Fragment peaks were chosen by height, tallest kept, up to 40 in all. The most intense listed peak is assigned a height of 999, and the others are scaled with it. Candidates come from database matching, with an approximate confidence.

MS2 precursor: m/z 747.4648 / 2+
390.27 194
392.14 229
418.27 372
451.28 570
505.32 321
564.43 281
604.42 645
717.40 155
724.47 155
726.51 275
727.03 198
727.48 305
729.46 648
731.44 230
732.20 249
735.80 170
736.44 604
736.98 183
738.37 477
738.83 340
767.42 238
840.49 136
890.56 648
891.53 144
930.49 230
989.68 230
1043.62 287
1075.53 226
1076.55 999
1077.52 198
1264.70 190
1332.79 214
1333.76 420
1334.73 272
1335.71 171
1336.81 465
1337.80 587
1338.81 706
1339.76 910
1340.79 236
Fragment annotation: y1 +K[TMTpro] at 451.28, y2 +L at 564.43, y3 +Y at 727.48, y4 +Y at 890.56, y5 +V at 989.68, b1 +[TMTpro]-S at 392.14, b2 +L at 505.32, b3 +V at 604.42, b4 +Y at 767.42, b5 +Y at 930.49, b6 +L at 1043.62, prec-H2O++ at 738.37, y4 M+1 at 891.53
Proposed sequence: [TMTpro]-SLVYYLK[TMTpro] - high
Mods: a TMTpro tag on the N-terminus and a TMTpro tag on K7 | Molecular formula: C60[13C]14H118N10[15N]4O17 | Precursor error: +0.0 ppm | Intensity explained: 33% | Backbone bonds with an ion: 6 of 6 | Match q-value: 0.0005 | Species: Homo sapiens | Precursor neutral mass: 1492.915 Da | Residues the ladder does not order: none

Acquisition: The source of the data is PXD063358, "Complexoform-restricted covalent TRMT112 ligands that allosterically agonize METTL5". The sample was prepared from Homo sapiens. Chemical proteomic (activity-based protein profiling) study of bicyclopyrrolidine acrylamide stereoprobes to find proteins they engage stereoselectively in human cancer cells, leading to a TRMT112 ligand that acts only in the METTL5 complex. These runs are fractions of one TMT multiplex from protein-directed ABPP in Ramos cells pretreated with non-alkyne competitors or DMSO and then with stereomatched alkyne probes. Experimental condition: strain: Ramos; material: cells; extract: streptavidin enrichment of probe-labelled proteins (protein-directed ABPP); method: TMT multiplex, MS3, Orbitrap; multiplexed conditions: DMSO or competitors FWG-1A, FWG-1B, FWG-2A, FWG-2B (50 µM, 3 h) followed by alkyne probes FWG-3A, FWG-3B, FWG-4A, FWG-4B (10 µM, 1 h); fraction: 01. Proteins were digested with trypsin. Fragmented using CID. Expect fragment mass errors of up to 0.5 m/z.